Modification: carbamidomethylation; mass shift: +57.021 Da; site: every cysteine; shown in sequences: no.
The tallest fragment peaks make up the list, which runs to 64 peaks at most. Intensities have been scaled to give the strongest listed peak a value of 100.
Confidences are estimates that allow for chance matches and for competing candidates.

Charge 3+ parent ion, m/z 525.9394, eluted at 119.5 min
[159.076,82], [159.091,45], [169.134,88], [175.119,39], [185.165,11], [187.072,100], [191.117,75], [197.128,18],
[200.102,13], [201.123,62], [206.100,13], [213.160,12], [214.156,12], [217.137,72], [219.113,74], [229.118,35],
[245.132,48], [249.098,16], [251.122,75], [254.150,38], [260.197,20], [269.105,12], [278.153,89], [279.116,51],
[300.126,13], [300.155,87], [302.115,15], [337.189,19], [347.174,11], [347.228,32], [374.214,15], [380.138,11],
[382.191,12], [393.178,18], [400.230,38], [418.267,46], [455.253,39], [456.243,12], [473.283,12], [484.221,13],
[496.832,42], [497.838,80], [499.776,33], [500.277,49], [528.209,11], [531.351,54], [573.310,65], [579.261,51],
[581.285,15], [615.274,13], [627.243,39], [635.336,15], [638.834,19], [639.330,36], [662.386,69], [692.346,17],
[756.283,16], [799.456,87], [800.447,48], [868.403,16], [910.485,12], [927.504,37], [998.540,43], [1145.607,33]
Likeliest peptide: ADLMFAQHMLASLK, firm
Modifications: none; Elemental formula: C70H114N18O19S2; Explained intensity: 60%; Protein match: site-specific DNA-methyltransferase (adenine-specific) (hsdM, Q5LPW6); Position in protein: 325-338; Neutral mass: 1574.796 Da
Ion assignments:
  260.197 y2
  347.228 y3
  418.267 y4
  531.351 y5
  662.386 y6
  799.456 y7
  400.230 y7++
  927.504 y8
  998.540 y9
  499.776 y9++
  1145.607 y10
  573.310 y10++
  638.834 y11++
  187.072 b2
  300.155 b3
  201.123 y4-NH3++
  910.485 y8-NH3
  455.253 y8-H2O++
  159.076 a2
  191.117 internal-FA-CO
  200.102 internal-AQ
  217.137 internal-LM-CO
  219.113 internal-FA
  229.118 internal-DL
  245.132 internal-LM
  251.122 internal-MF-CO
  269.105 internal-HM
  279.116 internal-MF
  347.174 internal-FAQ
  382.191 internal-HML

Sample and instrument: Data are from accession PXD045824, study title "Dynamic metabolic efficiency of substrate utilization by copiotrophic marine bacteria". The study covers Alteromonas macleodii and Ruegeria pomeroyi DSS-3. Peptides were generated by digestion with trypsin. The spectra were recorded on Orbitrap Fusion.